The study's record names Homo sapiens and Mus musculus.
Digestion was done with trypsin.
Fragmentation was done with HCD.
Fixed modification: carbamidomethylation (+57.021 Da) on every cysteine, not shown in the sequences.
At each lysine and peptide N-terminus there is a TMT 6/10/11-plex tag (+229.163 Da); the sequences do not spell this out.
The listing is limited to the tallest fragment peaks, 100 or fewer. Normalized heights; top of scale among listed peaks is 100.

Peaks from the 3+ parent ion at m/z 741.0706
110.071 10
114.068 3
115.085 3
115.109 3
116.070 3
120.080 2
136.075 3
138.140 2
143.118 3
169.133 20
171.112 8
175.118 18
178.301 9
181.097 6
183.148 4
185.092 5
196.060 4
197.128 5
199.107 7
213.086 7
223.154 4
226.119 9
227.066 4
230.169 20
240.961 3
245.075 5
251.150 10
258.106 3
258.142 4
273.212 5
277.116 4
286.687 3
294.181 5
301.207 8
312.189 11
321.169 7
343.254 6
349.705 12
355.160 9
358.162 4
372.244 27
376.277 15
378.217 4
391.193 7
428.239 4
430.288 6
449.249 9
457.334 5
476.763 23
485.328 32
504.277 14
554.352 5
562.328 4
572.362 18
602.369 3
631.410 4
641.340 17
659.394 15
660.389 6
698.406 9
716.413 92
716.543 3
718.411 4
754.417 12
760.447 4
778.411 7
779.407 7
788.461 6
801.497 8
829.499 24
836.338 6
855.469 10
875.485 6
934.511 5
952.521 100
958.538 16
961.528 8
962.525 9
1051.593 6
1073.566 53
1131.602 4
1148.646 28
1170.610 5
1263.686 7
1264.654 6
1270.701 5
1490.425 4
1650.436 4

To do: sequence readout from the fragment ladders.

The precursor appears at m/z 741.0706 with charge 3+; its neutral mass is 2220.190 Da.

y ladder, starting at 19.018 for water plus a proton, read from the C-terminus:
y1 175.118: +156.100 = R
y3 391.193: +216.075 = possibly D + T, or E + S
y4 504.277: +113.084 = L/I
y5 641.340: +137.063 = H
y6 754.417: +113.077 = L/I
y7 855.469: +101.052 = T
y8 952.521: +97.052 = P
y9 1051.593: +99.072 = V
y10 1148.646: +97.053 = P
y11 1263.686: +115.040 = D
Beyond the last y ion, up to the whole peptide (MH+): 957.51 = a gap (residues unknown)

We read the b series from the N-terminus, starting from a proton (1.007):
b1 301.207: +300.200 = A with the terminal +229.16
b2 372.244: +71.037 = A
b3 485.328: +113.084 = L/I
b4 572.362: +87.034 = S
b5 659.394: +87.032 = S
b6 716.413: +57.019 = G
b7 829.499: +113.086 = L/I
b8 958.538: +129.039 = E
b9 1073.566: +115.028 = D
b10 1170.610: +97.044 = P

Putting the steps together: AALSSGLEDPVPTLHL[216.075]R. This is not a full sequence. L stands for leucine or isoleucine, which have the same mass.

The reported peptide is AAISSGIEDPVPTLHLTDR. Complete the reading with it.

Gap 216.075 -> TD (216.075)
The peptide's calculated mass is 2220.195 Da.

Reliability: almost certain
Fragment annotation:
| m/z | ion |
|---|---|
| 110.071 | H immonium |
| 143.118 | int. GI-CO |
| 169.133 | int. PV-CO |
| 171.112 | int. GI |
| 175.118 | y1 |
| 181.097 | int. PT-H2O |
| 185.092 | int. DP-CO |
| 197.128 | int. PV |
| 199.107 | int. PT |
| 213.086 | int. DP |
| 223.154 | int. LH-CO |
| 227.066 | int. ED-H2O |
| 230.169 | tag ion |
| 245.075 | int. ED |
| 251.150 | int. LH |
| 273.212 | a1 |
| 294.181 | int. PVP |
| 301.207 | b1 |
| 312.189 | int. PTL |
| 321.169 | y5 2+ |
| 358.162 | int. IED |
| 372.244 | b2 |
| 391.193 | y3 |
| 428.239 | y7 2+ |
| 449.249 | int. PTLH |
| 457.334 | a3 |
| 476.763 | y8 2+ |
| 485.328 | b3 |
| 504.277 | y4 |
| 554.352 | b4-H2O |
| 572.362 | b4 |
| 641.340 | y5 |
| 659.394 | b5 |
| 698.406 | b6-H2O |
| 716.413 | b6 |
| 754.417 | y6 |
| 801.497 | a7 |
| 829.499 | b7 |
| 855.469 | y7 |
| 934.511 | y8-H2O |
| 952.521 | y8 |
| 958.538 | b8 |
| 1051.593 | y9 |
| 1073.566 | b9 |
| 1131.602 | y10-NH3 |
| 1148.646 | y10 |
| 1170.610 | b10 |
| 1263.686 | y11 |